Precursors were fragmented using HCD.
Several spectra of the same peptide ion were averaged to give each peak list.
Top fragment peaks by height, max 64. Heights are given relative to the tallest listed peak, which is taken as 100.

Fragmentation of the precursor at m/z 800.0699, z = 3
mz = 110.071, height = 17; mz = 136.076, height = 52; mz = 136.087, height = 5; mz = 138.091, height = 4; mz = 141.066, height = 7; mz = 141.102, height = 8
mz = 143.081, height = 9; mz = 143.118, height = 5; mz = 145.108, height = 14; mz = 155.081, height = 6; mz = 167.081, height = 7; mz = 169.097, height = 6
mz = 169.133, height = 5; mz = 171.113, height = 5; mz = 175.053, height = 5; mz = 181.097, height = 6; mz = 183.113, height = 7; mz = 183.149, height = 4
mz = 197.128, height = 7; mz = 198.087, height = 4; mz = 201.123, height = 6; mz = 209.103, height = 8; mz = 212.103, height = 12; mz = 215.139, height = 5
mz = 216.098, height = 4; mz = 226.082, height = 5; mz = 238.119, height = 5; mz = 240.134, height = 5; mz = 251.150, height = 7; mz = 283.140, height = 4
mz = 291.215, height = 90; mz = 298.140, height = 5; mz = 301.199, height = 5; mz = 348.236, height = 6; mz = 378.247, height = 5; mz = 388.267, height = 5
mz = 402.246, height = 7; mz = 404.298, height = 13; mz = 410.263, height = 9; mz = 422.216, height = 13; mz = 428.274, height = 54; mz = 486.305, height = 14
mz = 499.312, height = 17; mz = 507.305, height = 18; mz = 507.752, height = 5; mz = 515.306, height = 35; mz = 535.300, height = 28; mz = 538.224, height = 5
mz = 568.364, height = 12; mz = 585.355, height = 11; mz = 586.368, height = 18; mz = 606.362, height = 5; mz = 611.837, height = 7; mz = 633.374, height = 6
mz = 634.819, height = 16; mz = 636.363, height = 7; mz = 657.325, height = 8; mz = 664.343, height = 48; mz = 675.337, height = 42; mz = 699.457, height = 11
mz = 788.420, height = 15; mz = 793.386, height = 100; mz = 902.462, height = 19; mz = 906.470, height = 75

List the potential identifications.
[+144.1021]-YNLEELYQAVENLC[+57.0215]SHK[+144.1021]
Confidence: 99%
Other candidates: none found

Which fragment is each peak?
ion	m/z
y(1)	291.215
y(2)	428.274
y(3)	515.306
y(4)	675.337
y(5)	788.420
y(6)	902.462
b(2)	422.216
b(3)	535.300
b(4)	664.343
b(5)	793.386
b(6)	906.470
y(2)-H2O	410.263
y(4)-H2O	657.325
a(3)	507.305
int. AV-CO	143.118
int. AV	171.113
imm. H	110.071
imm. Y	136.076
whole tag	145.108

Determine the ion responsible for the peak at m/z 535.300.
The annotation at m/z 535.300 is b(3), which stands for the first 3 residues (YNL), charge 1+.

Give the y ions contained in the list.
y1, y2, y3, y4, y5 and y6.

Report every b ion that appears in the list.
b2, b3, b4, b5 and b6.